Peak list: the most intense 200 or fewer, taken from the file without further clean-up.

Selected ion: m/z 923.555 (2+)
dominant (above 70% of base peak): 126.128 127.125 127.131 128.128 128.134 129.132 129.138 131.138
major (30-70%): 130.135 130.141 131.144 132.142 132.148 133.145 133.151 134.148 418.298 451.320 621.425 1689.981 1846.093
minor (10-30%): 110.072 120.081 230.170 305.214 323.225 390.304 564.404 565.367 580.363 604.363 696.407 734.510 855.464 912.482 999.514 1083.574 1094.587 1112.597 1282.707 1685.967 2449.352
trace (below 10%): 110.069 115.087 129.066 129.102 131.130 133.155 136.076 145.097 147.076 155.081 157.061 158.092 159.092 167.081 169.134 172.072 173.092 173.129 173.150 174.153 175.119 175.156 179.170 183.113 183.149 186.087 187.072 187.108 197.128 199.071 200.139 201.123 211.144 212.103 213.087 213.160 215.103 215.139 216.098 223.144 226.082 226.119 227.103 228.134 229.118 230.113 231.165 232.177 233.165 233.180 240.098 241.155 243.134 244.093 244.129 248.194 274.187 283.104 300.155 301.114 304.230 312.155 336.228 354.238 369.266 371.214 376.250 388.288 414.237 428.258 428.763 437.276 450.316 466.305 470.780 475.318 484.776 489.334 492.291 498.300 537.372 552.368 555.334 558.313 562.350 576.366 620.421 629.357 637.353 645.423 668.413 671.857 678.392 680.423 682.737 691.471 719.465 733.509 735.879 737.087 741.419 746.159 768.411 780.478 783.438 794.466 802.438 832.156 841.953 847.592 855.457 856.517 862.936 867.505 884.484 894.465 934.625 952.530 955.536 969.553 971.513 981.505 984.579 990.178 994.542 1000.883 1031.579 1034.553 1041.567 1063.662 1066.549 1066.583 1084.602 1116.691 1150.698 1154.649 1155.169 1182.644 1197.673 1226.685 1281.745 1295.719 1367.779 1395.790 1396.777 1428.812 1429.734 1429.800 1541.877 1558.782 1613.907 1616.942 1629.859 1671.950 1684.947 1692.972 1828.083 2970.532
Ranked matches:
1. (tmtpro)-LFMSESLIGLK(tmtpro)	99%
PTMs: a TMTpro tag on the N-terminus and a TMTpro tag on K11; Calculated mass: 1845.0931 Da; Backbone bonds with an ion: 10 of 10; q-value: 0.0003; Protein: Coatomer subunit delta (ARCN1, A0A9F2KUM3); Position in protein: 314-324; Taxon: Python bivittatus; Order not fixed by the main ion series: none
Ions assigned:
y1	451.32
y2	564.40
y3	621.43
y4	734.51
y5	847.59
y6	934.63
y7	1063.66
y8	1150.70
y9	1281.75
y10	1428.81
b1	418.30
b2	565.37
b3	696.41
b4	783.44
b5	912.48
b6	999.51
b7	1112.60
b9	1282.71
b10	1395.79
b3-H2O	678.39
b5-H2O	894.47
b6-H2O	981.51
b7-H2O	1094.59
a1	390.30
a2	537.37
a3	668.41
a5	884.48
a6	971.51
a7	1084.60
precursor	1846.09
internal-SL-CO	173.13
internal-SL-H2O	183.11
internal-SL	201.12
imm F	120.08
whole tag	305.21
reporter ion	126.13
reporter ion	127.13
reporter ion	127.13
reporter ion	128.13
reporter ion	128.13
reporter ion	129.13
reporter ion	129.14
reporter ion	130.14
reporter ion	130.14
reporter ion	131.14
reporter ion	131.14
reporter ion	132.14
reporter ion	132.15
reporter ion	133.15
reporter ion	133.15
reporter ion	133.16
reporter ion	134.15

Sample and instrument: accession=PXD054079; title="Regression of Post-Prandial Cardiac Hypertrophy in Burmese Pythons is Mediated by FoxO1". Organism: Python bivittatus. Conditions of this sample: material: heart ventricle tissue; mixed: pooled feeding timepoints (TMT multiplex). The digest was prepared with trypsin. Data acquired on Q Exactive HF-X. Where isotope peaks gave a fragment's charge, it was converted to its singly charged m/z.